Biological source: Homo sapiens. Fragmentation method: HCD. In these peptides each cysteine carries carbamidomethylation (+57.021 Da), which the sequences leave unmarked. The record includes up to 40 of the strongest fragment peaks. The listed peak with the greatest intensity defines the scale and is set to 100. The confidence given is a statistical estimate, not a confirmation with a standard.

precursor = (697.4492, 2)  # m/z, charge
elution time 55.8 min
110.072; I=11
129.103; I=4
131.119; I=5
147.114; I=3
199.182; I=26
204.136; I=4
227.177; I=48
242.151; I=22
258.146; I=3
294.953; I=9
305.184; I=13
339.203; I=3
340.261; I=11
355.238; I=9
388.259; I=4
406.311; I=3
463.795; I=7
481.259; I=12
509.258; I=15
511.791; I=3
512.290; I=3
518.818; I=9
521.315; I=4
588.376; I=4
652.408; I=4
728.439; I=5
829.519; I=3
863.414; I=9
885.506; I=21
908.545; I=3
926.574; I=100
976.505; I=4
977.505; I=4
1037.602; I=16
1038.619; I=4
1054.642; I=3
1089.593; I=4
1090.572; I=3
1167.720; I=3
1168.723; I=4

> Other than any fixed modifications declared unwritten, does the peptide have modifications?
No.

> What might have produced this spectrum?
LLLQPLQTVIQK [confident, 99%]

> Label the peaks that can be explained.
mz,ion
129.103,y1-H2O
147.114,y1
199.182,a2
227.177,b2
242.151,LQ internal
258.146,y2-NH3
339.203,LQP internal
340.261,b3
355.238,LLQ internal
388.259,y3
463.795,y8^2+
518.818,y9-H2O^2+
588.376,y5
652.408,PLQTVI internal
829.519,y7
926.574,y8
1037.602,y9-NH3
1054.642,y9
1167.720,y10
1168.723,y10 iso1

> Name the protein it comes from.
Glomulin (GLMN, Q92990), residues 124 to 135.

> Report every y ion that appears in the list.
y1, y3, y5, y7, y8, y9 and y10.

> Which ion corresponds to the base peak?
Peak at m/z 926.574, assigned y8: the last 8 residues (PLQTVIQK), charge 1+.